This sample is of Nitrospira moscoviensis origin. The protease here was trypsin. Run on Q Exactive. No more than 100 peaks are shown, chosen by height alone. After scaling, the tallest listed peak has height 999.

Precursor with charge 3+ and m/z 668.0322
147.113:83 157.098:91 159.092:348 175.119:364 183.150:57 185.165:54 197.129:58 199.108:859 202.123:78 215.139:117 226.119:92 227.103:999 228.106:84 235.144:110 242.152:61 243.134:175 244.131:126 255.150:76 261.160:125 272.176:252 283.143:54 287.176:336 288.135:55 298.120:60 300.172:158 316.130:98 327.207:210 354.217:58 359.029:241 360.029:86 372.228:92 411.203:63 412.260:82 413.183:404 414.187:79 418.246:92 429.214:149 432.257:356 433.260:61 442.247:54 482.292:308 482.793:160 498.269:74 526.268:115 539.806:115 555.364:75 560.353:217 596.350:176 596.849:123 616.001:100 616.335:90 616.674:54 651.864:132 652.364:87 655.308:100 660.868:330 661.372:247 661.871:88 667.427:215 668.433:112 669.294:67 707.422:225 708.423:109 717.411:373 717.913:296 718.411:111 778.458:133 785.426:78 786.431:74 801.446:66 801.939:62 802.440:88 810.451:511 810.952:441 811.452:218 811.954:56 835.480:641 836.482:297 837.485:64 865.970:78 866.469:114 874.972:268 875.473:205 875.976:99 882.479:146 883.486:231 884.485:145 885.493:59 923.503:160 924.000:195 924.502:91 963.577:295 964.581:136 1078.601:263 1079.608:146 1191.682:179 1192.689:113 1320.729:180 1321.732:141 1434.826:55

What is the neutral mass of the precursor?
2001.075 Da, where the mass equals 3 times (m/z − 1.00728).

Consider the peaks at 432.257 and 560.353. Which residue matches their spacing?
Between the peaks lies a gap of 128.096, matching lysine (K), for which the residue mass is 128.095.

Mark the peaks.
- 157.098: b2
- 159.092: imm W
- 175.119: y1
- 197.129: VP internal
- 199.108: PE-CO internal
- 215.139: LE-CO internal
- 227.103: PE internal
- 228.106: PE internal isotope
- 243.134: LE internal
- 244.131: DK internal
- 272.176: WL-CO internal
- 288.135: EW-CO internal
- 298.120: EW-H2O internal
- 300.172: WL internal
- 316.130: EW internal
- 354.217: y6++
- 411.203: EWL-H2O internal
- 413.183: PEW internal
- 414.187: PEW internal isotope
- 418.246: y8++
- 429.214: EWL internal
- 432.257: y4
- 433.260: y4 isotope
- 482.292: y9++
- 482.793: y9++ isotope
- 526.268: PEWL internal
- 539.806: y10++
- 560.353: y5
- 596.350: y11++
- 596.849: y11++ isotope
- 616.001: y16+++
- 616.335: y16+++ isotope
- 616.674: y16+++ 2nd isotope
- 651.864: y12-H2O++
- 652.364: y12-H2O++ isotope
- 655.308: PEWLE internal
- 660.868: y12++
- 661.372: y12++ isotope
- 661.871: y12++ 2nd isotope
- 707.422: y6
- 708.423: y6 isotope
- 717.411: y13++
- 717.913: y13++ isotope
- 718.411: y13++ 2nd isotope
- 778.458: y7
- 801.446: y14-H2O++
- 810.451: y14++
- 810.952: y14++ isotope
- 811.452: y14++ 2nd isotope
- 811.954: y14++ 3rd isotope
- 835.480: y8
- 836.482: y8 isotope
- 837.485: y8 2nd isotope
- 865.970: y15-H2O++
- 866.469: y15-H2O++ isotope
- 874.972: y15++
- 875.473: y15++ isotope
- 875.976: y15++ 2nd isotope
- 923.503: y16++
- 924.000: y16++ isotope
- 924.502: y16++ 2nd isotope
- 963.577: y9
- 964.581: y9 isotope
- 1078.601: y10
- 1079.608: y10 isotope
- 1191.682: y11
- 1192.689: y11 isotope
- 1320.729: y12
- 1321.732: y12 isotope

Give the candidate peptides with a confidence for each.
GVPEWLELDKGAFKGTVR
Confidence: very high
Close rivals: none in contention